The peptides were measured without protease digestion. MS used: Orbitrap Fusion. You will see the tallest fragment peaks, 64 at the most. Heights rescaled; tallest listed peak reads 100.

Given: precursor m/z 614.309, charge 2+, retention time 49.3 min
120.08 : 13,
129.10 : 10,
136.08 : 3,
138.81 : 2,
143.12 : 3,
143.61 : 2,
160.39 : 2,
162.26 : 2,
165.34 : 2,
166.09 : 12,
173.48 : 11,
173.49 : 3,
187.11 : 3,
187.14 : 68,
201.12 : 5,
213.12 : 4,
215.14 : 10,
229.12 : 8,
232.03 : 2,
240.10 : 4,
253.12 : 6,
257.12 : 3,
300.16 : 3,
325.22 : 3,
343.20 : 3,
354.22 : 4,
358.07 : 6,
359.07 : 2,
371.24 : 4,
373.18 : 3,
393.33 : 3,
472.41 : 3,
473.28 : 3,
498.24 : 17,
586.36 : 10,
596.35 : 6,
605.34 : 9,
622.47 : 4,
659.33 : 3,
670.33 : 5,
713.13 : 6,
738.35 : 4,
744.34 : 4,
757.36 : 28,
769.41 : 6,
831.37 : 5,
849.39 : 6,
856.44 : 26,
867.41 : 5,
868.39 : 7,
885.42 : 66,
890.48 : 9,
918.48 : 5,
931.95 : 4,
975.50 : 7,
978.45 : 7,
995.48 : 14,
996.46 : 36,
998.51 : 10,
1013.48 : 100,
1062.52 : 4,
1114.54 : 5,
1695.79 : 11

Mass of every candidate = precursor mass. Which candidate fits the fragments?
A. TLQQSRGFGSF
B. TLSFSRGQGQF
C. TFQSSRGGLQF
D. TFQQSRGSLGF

The answer is A. Tally of matched b and y ions: 11 for A, 4 for B, 2 for C and 2 for D.

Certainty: high
Marked peaks:
| m/z | ion |
|---|---|
| 166.09 | y1 |
| 253.12 | y2 |
| 670.33 | y6 |
| 757.36 | y7 |
| 885.42 | y8 |
| 1013.48 | y9 |
| 215.14 | b2 |
| 343.20 | b3 |
| 918.48 | b8 |
| 975.50 | b9 |
| 1062.52 | b10 |
| 867.41 | y8-18 |
| 868.39 | y8-17 |
| 995.48 | y9-18 |
| 996.46 | y9-17 |
| 498.24 | y9-18^2+ |
| 187.14 | a2 |
| 890.48 | a8 |
| 257.12 | QQ internal |
| 120.08 | imm(F) |